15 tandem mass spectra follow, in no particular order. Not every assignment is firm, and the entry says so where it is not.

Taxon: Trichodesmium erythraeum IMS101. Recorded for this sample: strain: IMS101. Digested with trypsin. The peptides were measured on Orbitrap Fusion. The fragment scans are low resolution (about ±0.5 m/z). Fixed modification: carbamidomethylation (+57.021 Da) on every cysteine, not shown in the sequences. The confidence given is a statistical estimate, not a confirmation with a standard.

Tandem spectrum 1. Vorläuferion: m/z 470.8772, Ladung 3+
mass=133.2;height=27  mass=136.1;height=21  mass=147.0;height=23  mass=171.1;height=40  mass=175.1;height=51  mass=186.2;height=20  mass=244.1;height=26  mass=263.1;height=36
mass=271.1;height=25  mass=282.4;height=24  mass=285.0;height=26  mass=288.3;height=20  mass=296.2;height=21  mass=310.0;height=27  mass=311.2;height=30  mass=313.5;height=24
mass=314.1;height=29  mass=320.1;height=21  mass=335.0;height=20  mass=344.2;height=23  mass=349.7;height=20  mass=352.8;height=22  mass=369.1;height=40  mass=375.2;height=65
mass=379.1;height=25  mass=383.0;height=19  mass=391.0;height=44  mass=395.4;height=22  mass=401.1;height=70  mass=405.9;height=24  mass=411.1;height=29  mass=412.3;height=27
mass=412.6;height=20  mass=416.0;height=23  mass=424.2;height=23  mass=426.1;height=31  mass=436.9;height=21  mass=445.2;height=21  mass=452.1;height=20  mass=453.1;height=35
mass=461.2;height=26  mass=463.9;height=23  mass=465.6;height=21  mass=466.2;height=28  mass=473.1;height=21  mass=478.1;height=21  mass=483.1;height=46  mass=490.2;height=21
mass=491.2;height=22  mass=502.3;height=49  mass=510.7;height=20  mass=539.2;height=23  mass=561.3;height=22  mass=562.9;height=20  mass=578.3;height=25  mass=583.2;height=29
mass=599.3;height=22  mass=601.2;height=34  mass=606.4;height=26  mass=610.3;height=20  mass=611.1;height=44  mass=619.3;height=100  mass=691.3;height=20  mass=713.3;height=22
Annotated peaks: no ion series assigned
Rank 1: unassigned

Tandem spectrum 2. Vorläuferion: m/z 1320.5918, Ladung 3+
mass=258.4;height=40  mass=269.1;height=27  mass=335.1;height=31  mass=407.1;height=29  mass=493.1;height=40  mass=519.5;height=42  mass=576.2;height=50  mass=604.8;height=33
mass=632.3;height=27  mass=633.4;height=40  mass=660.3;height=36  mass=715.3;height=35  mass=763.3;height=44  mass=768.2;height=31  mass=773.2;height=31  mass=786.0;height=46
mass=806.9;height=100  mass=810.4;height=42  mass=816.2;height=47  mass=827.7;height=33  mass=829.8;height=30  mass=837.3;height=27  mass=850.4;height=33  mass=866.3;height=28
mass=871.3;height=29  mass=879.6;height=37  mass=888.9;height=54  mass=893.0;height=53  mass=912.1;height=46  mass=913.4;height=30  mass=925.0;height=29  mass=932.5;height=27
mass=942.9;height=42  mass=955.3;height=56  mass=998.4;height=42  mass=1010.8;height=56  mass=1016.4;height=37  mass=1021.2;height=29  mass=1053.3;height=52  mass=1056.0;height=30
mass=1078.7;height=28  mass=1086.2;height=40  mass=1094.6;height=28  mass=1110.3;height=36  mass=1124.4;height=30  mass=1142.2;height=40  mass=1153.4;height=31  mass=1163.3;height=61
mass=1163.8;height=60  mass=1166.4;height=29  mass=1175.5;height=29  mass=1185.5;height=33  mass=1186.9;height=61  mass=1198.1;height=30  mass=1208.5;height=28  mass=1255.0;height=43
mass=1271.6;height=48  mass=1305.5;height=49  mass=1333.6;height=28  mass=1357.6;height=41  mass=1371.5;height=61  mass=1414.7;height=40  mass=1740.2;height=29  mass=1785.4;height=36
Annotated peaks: no ion series assigned
Rank 1: unknown

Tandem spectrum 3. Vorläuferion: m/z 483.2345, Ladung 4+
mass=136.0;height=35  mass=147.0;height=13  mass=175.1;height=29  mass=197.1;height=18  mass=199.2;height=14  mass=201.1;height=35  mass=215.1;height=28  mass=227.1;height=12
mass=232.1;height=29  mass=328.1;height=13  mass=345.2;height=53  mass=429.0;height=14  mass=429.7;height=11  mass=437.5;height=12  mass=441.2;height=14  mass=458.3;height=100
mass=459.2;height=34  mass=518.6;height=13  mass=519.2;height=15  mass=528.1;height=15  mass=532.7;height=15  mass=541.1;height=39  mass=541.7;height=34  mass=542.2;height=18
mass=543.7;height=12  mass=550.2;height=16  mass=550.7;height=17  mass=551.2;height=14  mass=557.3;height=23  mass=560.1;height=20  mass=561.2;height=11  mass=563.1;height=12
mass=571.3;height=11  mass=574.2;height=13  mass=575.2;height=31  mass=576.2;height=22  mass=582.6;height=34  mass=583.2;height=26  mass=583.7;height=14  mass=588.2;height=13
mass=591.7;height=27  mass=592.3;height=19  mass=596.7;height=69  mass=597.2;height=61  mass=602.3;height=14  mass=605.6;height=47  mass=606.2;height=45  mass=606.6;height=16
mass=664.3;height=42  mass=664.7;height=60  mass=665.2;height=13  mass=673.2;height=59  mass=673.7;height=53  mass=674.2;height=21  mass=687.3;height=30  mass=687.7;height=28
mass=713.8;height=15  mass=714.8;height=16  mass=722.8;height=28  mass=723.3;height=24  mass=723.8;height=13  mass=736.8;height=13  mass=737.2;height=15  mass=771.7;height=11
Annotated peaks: no ion series assigned
Rank 1: unassigned

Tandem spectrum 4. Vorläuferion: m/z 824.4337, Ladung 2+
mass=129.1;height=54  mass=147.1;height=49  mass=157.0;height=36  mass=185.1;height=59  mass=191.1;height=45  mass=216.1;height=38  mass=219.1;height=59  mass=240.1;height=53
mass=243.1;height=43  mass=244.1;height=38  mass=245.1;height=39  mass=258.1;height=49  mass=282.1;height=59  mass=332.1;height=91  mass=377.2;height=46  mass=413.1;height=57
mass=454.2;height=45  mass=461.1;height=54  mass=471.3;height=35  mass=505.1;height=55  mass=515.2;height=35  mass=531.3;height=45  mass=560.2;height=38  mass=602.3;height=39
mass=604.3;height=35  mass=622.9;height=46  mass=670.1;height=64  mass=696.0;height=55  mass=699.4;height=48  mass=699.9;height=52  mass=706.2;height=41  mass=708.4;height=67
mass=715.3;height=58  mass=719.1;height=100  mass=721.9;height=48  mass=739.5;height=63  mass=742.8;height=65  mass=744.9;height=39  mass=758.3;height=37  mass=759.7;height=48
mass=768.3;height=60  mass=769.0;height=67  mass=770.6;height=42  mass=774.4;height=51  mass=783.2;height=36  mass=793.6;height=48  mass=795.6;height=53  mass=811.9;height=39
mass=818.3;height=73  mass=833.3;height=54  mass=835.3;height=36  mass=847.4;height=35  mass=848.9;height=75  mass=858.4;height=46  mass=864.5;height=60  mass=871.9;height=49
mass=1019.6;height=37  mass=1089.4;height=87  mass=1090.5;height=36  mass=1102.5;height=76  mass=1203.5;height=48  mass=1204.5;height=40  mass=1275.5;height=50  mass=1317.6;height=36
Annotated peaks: no ion series assigned
Rank 1: no confident match

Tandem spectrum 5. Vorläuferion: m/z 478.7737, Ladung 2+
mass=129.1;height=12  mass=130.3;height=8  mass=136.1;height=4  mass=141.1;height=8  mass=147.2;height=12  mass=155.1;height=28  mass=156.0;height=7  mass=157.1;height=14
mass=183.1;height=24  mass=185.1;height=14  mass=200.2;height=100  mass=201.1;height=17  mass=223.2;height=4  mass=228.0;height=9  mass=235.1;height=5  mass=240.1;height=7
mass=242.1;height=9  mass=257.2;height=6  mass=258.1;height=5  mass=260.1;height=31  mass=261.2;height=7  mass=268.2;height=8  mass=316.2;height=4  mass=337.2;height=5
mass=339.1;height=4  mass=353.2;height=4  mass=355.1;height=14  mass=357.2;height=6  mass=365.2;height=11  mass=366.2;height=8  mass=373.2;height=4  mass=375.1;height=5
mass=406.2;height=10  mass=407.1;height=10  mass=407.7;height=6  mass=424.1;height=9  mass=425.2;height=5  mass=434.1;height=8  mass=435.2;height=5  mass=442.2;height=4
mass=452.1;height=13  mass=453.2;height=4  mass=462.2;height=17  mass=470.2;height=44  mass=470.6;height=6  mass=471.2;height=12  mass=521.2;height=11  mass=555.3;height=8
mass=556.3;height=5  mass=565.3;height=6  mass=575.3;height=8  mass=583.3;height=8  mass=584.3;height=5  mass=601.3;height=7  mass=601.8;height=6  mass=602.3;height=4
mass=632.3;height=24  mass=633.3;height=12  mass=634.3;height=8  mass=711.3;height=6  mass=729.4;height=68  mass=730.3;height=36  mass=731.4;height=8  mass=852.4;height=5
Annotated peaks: 147.2 y1 +K | 260.1 y2 +I | 373.2 y3 +I | 257.2 b2 +QQ | 129.1 y1-H2O | 242.1 y2-H2O | 355.1 y3-H2O | 240.1 b2-NH3
Rank 1: QQETPIIK
Match probability: 65%
Alternative assignments: other 35%

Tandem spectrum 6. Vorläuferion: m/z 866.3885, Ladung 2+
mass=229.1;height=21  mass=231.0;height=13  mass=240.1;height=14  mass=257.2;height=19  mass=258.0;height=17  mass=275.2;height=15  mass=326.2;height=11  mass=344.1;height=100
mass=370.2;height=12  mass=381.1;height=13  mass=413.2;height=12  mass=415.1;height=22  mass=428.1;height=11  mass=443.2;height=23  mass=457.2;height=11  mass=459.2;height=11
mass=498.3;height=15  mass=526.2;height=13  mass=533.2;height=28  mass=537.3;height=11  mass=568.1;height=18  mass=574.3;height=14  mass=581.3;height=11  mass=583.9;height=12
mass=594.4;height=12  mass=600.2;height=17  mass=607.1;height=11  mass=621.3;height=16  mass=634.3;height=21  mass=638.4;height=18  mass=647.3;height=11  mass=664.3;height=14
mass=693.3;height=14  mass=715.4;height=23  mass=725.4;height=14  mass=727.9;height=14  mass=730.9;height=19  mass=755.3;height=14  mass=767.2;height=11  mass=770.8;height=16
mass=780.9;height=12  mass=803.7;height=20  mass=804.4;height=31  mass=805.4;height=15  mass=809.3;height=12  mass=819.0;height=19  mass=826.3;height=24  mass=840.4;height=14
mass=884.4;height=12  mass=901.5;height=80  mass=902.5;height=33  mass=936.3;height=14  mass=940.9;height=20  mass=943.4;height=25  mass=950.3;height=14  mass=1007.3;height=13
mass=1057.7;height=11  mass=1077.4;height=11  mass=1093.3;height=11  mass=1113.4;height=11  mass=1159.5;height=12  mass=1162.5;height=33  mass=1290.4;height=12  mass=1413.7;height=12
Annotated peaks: no ion series assigned
Rank 1: unknown

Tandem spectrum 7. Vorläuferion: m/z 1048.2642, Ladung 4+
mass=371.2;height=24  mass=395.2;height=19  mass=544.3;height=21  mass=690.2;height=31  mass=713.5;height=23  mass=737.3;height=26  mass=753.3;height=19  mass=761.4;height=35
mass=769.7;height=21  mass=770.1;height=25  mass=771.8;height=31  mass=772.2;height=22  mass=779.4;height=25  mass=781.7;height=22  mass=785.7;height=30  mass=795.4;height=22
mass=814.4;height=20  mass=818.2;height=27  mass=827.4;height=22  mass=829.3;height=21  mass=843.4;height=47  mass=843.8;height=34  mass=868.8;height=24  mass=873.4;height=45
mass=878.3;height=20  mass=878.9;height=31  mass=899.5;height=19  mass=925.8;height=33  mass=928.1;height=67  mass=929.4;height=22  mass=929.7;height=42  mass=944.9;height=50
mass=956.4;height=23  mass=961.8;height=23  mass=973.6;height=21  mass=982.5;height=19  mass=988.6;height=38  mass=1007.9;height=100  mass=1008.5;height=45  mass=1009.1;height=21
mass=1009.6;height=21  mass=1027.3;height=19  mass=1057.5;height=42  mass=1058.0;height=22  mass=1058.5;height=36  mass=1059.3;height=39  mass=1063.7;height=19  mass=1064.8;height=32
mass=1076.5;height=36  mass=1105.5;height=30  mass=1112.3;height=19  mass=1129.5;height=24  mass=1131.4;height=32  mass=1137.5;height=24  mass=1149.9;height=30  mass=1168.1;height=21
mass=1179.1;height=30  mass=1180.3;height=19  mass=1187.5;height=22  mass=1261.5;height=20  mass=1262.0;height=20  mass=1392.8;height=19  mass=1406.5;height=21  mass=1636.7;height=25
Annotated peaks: no ion series assigned
Rank 1: no confident match

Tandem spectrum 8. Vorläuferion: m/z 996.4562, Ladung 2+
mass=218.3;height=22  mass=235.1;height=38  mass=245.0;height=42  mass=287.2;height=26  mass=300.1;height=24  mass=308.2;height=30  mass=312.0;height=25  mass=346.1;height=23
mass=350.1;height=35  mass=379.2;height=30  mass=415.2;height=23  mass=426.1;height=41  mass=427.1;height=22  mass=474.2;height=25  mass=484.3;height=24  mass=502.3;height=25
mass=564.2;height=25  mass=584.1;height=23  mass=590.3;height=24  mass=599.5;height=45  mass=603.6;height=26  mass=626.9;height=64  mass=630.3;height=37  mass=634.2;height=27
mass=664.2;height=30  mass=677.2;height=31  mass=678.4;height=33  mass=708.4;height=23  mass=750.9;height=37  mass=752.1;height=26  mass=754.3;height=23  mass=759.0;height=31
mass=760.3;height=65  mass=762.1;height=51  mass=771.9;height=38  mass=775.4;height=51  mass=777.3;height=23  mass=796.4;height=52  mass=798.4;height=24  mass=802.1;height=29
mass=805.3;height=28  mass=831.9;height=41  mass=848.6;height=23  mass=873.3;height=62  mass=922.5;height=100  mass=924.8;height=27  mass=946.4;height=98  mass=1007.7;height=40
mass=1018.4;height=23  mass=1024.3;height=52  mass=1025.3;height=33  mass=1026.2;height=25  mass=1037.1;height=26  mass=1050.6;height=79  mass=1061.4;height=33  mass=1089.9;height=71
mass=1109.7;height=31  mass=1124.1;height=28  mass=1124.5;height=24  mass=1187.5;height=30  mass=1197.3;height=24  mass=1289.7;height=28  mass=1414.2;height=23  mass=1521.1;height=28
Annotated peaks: no ion series assigned
Rank 1: no peptide assigned

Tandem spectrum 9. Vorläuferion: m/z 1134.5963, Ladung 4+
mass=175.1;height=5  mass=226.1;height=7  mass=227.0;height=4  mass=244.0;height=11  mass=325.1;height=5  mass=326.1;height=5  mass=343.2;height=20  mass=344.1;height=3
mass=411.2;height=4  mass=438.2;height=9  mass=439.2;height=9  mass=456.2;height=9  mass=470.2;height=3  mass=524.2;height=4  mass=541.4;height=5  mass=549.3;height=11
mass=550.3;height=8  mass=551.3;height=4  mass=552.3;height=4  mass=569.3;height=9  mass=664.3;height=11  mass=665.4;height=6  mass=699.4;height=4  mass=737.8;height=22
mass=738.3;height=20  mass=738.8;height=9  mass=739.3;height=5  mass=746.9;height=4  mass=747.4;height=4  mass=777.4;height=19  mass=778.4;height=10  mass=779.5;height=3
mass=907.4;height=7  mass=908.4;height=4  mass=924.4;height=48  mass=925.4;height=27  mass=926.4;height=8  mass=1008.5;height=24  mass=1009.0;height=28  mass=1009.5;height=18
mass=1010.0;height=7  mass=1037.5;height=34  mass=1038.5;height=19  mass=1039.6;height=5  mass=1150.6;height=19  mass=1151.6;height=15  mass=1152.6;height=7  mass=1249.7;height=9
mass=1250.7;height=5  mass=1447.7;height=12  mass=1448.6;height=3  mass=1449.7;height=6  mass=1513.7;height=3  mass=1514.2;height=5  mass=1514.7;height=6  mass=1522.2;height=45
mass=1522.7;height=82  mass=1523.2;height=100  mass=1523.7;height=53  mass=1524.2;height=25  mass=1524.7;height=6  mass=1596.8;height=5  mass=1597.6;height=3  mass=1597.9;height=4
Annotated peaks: no ion series assigned
Rank 1: no reliable match

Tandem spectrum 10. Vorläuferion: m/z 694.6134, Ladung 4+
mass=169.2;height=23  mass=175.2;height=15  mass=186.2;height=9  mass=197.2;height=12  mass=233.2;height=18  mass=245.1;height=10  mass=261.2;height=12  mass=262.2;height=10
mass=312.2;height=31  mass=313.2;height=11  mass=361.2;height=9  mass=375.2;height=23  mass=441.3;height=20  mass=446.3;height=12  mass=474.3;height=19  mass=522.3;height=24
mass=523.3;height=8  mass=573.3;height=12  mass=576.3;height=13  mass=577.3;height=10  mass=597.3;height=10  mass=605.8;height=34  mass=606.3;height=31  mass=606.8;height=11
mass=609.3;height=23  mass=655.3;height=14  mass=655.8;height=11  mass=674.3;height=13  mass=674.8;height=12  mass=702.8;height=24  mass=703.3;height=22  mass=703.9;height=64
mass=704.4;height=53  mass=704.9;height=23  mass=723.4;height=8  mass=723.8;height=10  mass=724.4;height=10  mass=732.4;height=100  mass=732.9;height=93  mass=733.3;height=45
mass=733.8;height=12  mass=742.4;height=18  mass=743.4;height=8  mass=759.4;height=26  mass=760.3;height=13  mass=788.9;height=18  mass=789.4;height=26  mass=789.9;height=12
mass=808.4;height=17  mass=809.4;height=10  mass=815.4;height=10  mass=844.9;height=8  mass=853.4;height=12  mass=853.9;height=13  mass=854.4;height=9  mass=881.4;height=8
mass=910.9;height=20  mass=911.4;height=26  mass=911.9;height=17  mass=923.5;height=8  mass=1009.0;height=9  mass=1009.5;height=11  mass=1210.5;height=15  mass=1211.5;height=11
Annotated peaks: no ion series assigned
Rank 1: none found

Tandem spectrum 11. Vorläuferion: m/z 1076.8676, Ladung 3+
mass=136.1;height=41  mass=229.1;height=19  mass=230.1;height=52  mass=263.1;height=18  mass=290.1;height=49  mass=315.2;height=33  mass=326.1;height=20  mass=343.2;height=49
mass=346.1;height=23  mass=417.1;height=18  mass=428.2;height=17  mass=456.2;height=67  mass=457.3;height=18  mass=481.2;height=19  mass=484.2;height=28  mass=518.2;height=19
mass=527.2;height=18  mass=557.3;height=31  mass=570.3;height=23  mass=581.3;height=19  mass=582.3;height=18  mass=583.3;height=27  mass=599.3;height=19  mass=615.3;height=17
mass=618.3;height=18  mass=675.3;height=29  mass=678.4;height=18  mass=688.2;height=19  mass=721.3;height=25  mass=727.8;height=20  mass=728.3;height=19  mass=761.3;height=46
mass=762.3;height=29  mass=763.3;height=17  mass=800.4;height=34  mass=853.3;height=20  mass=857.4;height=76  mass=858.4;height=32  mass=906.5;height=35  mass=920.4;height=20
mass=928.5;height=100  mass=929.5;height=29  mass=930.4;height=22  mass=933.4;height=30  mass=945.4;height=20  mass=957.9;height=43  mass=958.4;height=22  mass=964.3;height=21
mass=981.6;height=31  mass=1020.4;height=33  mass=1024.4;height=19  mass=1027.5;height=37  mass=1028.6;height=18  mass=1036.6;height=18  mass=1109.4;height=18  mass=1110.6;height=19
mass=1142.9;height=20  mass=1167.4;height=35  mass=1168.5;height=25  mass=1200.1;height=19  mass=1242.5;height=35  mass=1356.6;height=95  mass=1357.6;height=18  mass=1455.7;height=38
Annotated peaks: no ion series assigned
Rank 1: no peptide assigned

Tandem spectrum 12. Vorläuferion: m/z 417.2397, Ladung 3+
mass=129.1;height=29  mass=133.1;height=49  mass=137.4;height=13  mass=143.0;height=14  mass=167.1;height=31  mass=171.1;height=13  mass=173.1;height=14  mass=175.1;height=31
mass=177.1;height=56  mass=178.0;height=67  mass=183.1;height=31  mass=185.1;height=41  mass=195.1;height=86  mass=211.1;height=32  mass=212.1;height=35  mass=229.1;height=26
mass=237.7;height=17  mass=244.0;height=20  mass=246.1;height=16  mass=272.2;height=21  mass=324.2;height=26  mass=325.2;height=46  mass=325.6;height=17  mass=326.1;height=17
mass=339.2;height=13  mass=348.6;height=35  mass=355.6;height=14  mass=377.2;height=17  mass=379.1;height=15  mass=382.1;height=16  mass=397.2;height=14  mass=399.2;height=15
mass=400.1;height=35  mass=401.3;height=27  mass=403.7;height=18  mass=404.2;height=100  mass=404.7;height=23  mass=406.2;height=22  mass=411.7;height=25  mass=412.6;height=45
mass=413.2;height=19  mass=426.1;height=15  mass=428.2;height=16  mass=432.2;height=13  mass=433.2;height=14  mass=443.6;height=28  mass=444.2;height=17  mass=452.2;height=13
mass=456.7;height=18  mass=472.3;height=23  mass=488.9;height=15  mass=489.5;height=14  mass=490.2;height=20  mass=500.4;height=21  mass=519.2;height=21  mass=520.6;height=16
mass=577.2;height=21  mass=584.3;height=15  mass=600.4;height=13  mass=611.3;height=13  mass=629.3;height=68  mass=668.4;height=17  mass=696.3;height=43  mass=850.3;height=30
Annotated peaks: no ion series assigned
Rank 1: no peptide assigned

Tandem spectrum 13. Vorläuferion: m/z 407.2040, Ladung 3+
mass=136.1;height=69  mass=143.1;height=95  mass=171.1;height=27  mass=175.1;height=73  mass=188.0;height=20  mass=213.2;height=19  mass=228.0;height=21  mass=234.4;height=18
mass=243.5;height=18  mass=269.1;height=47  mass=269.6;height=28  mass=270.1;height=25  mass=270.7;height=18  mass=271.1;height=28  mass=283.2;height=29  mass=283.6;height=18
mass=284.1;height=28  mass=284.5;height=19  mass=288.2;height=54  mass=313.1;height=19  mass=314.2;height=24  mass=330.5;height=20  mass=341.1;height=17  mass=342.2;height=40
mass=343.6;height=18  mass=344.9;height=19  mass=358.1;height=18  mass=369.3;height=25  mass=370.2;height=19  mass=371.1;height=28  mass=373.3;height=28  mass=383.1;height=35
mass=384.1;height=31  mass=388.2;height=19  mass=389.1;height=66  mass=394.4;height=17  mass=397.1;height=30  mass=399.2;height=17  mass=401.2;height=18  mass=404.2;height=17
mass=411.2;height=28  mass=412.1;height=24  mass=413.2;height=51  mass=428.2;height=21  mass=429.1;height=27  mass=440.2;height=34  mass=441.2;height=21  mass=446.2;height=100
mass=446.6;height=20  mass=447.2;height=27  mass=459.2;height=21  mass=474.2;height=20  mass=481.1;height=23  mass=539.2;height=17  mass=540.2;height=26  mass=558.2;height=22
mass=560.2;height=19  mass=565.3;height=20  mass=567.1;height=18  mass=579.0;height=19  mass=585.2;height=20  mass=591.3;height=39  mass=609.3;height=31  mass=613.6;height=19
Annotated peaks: no ion series assigned
Rank 1: not identified

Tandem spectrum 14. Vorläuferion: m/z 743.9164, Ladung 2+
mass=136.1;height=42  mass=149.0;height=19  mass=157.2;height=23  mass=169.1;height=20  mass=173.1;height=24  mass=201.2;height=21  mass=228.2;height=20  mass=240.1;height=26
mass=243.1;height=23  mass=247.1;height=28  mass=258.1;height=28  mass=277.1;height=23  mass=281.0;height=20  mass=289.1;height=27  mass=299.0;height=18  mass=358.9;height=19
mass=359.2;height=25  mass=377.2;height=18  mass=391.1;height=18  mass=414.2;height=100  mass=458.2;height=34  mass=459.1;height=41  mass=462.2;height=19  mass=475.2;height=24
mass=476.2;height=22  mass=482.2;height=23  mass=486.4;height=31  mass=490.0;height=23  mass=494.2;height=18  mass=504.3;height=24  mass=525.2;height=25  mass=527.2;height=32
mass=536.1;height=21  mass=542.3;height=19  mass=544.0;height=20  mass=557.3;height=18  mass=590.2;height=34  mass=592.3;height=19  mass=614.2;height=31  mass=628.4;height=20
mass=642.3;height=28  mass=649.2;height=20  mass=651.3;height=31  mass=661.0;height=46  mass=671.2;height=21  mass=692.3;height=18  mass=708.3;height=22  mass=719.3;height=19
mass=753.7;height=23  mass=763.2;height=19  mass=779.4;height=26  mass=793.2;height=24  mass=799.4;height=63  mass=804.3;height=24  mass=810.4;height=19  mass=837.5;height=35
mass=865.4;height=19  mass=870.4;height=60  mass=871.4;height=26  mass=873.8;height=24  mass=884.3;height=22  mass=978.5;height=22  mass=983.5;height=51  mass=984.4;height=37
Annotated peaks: no ion series assigned
Rank 1: unknown

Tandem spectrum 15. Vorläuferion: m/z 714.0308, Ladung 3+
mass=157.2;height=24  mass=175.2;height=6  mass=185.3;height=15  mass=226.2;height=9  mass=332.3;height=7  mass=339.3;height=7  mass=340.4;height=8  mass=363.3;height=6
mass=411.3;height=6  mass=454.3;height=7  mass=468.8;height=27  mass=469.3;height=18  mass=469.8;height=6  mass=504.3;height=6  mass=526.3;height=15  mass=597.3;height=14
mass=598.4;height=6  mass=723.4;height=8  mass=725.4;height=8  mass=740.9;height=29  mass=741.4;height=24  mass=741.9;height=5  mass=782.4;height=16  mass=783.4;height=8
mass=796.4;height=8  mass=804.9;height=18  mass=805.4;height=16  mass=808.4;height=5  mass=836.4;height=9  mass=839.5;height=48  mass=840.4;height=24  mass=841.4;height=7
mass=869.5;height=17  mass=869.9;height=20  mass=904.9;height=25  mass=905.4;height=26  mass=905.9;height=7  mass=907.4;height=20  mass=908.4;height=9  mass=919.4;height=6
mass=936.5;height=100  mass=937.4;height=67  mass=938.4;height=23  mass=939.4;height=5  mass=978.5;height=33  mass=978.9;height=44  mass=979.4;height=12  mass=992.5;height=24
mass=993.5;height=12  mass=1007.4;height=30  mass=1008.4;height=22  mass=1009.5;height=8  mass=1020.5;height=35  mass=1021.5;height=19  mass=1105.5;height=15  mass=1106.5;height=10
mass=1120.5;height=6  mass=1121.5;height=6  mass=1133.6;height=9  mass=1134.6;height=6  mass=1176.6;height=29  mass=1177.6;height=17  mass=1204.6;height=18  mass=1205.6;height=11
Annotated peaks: no ion series assigned
Rank 1: not identified